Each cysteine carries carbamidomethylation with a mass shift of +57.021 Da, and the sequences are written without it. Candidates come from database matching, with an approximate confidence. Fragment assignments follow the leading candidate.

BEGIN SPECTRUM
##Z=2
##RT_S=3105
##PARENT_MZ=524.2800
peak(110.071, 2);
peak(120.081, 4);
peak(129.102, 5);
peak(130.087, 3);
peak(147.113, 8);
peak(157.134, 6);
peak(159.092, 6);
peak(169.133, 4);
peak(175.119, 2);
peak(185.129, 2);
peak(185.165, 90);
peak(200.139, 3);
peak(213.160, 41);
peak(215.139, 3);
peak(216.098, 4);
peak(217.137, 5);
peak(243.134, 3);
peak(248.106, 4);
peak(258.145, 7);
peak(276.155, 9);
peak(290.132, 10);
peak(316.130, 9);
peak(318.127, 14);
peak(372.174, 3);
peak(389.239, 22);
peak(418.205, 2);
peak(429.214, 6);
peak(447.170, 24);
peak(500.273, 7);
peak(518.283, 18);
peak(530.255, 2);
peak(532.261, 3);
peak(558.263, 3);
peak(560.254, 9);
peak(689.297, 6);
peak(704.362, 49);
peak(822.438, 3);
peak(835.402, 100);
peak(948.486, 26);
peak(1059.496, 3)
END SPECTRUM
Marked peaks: 147.113 [y(1) +K], 276.155 [y(2) +E], 389.239 [y(3) +L], 518.283 [y(4) +E], 704.362 [y(5) +W], 835.402 [y(6) +M], 418.205 [y(6)^2+], 948.486 [y(7) +L], 213.160 [b(2) +VL], 129.102 [y(1)-18], 130.087 [y(1)-17], 258.145 [y(2)-18], 500.273 [y(4)-18], 185.165 [a(2)], 215.139 [EL-28 internal], 243.134 [EL internal], 290.132 [MW-28 internal], 316.130 [WE internal], 318.127 [MW internal], 372.174 [ELE internal], 429.214 [WEL internal], 447.170 [MWE internal], 560.254 [LMWE internal], 159.092 [imm. W]
Match: VLMWELEK, 99%
PTMs: none | Formula: C49H78N10O13S | Share of listed intensity explained: 90% | Bonds covered: 7 of 7 | Protein match: Eukaryotic translation initiation factor 3 subunit H (EIF3H, O15372) | Position in protein: 213-220 | Neutral mass: 1046.545 Da | Residues whose order the peaks leave open: none

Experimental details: Biological source: Homo sapiens. Dissociation method: HCD.